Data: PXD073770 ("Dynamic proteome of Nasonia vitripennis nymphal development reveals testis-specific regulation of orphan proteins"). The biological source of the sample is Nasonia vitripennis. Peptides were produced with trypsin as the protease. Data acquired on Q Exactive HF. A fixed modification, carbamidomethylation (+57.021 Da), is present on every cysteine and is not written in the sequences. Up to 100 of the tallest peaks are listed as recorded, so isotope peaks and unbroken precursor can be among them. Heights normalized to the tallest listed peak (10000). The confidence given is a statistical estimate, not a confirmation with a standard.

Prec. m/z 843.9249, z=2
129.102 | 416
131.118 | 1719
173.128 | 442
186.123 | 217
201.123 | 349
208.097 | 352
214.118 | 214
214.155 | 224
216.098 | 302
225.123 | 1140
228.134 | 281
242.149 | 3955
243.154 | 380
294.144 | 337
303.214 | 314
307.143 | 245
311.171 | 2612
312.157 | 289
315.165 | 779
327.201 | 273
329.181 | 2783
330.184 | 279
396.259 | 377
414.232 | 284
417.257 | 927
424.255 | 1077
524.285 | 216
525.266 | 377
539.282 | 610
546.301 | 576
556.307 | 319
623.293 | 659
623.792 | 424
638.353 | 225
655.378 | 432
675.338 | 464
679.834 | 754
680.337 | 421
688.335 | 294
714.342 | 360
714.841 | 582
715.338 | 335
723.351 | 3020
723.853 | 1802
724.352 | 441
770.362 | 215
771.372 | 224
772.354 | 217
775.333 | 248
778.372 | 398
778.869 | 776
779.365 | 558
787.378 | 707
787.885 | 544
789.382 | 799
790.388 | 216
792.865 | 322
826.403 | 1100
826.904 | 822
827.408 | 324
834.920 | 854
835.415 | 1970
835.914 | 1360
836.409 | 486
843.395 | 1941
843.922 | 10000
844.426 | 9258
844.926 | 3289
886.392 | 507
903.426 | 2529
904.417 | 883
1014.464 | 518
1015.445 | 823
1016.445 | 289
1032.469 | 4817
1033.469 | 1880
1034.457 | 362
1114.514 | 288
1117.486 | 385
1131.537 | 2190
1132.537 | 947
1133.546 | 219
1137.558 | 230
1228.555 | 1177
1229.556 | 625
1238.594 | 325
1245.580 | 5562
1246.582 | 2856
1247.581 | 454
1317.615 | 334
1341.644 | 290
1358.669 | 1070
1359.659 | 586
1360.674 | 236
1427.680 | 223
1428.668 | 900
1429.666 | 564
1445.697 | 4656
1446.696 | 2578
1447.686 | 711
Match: LQSINVENNEENRK 99%
PTMs: none | Molecular formula: C68H115N23O27 | Explained intensity: 88% | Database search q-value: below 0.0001 | From protein: Fructose-bisphosphate aldolase (100118253, A0A7M7Q3V4) | Position in protein: 45-58 | Stretches of unproven order: R13-K14
Labelled peaks: 129.102 (y1-H2O+), 173.128 (SI-CO internal), 186.123 (NV-CO internal), 201.123 (SI internal), 214.118 (NV internal), 214.155 (a2+), 216.098 (QS internal), 225.123 (b2-NH3+), 228.134 (IN internal), 242.149 (b2+), 243.154 (b2+ iso1), 303.214 (y2+), 311.171 (b3-H2O+), 312.157 (b3-NH3+), 315.165 (SIN internal), 327.201 (INV internal), 329.181 (b3+), 330.184 (b3+ iso1), 414.232 (SINV internal), 417.257 (y3+), 424.255 (b4-H2O+), 539.282 (b5-NH3+), 546.301 (y4+), 556.307 (b5+), 623.293 (y10++), 623.792 (y10++ iso1), 638.353 (b6-NH3+), 655.378 (b6+), 675.338 (y5+), 679.834 (y11++), 680.337 (y11++ iso1), 714.342 (y12-H2O++), 714.841 (y12-NH3++), 715.338 (y12-NH3++ iso1), 723.351 (y12++), 723.853 (y12++ iso1), 724.352 (y12++ iso2), 771.372 (y6-H2O+), 772.354 (y6-NH3+), 778.372 (y13-H2O++), 778.869 (y13-NH3++), 779.365 (y13-NH3++ iso1), 787.378 (y13++), 787.885 (y13++ iso1), 789.382 (y6+), 790.388 (y6+ iso1), 834.920 (precursor-H2O++), 835.415 (precursor-NH3++), 835.914 (precursor-NH3++ iso1), 836.409 (precursor-NH3++ iso2), 843.922 (precursor++), 844.426 (precursor++ iso1), 844.926 (precursor++ iso2), 886.392 (y7-NH3+), 903.426 (y7+), 1014.464 (y8-H2O+), 1015.445 (y8-NH3+), 1016.445 (y8-NH3+ iso1), 1032.469 (y8+), 1033.469 (y8+ iso1), 1114.514 (y9-NH3+), 1131.537 (y9+), 1132.537 (y9+ iso1), 1133.546 (y9+ iso2), 1228.555 (y10-NH3+), 1229.556 (y10-NH3+ iso1), 1245.580 (y10+), 1246.582 (y10+ iso1), 1247.581 (y10+ iso2), 1341.644 (y11-NH3+), 1358.669 (y11+), 1427.680 (y12-H2O+), 1428.668 (y12-NH3+), 1429.666 (y12-NH3+ iso1), 1445.697 (y12+), 1446.696 (y12+ iso1)